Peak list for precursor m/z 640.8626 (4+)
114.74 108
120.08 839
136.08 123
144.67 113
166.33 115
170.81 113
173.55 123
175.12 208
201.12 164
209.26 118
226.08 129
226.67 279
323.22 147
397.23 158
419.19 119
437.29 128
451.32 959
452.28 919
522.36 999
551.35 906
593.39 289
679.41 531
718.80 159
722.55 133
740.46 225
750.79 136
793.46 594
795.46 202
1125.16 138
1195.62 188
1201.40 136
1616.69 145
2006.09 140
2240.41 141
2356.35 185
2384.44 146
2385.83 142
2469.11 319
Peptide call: [TMTpro]-FVQNVTSDLQLAAEFAAK[TMTpro] - confident
Mods: a TMTpro tag on the N-terminus and a TMTpro tag on K18; Calculated monoisotopic mass: 2559.4194 Da; Error: +0.7 ppm; Bond coverage: 9 of 17; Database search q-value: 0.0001; Protein match: Forkhead box protein K1 (FOXK1, P85037); Protein positions: 268-285; Protein's organism: Homo sapiens; Precursor neutral mass: 2559.421 Da; Residues whose order the peaks leave open: V5-D8, L9-E14
What each peak is:
m/z 120.08: immonium F
m/z 201.12: VT internal
m/z 419.19: AAEF internal
m/z 451.32: y1
m/z 452.28: b1
m/z 522.36: y2
m/z 551.35: b2
m/z 593.39: y3
m/z 679.41: b3
m/z 740.46: y4
m/z 793.46: b4
m/z 1195.62: b8

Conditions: The biological source of the sample is Homo sapiens. Conditions of this sample: strain: LNCaP; material: nuclear lysate. Digest: trypsin. How were the spectra acquired? On Orbitrap Exploris 480, using HCD.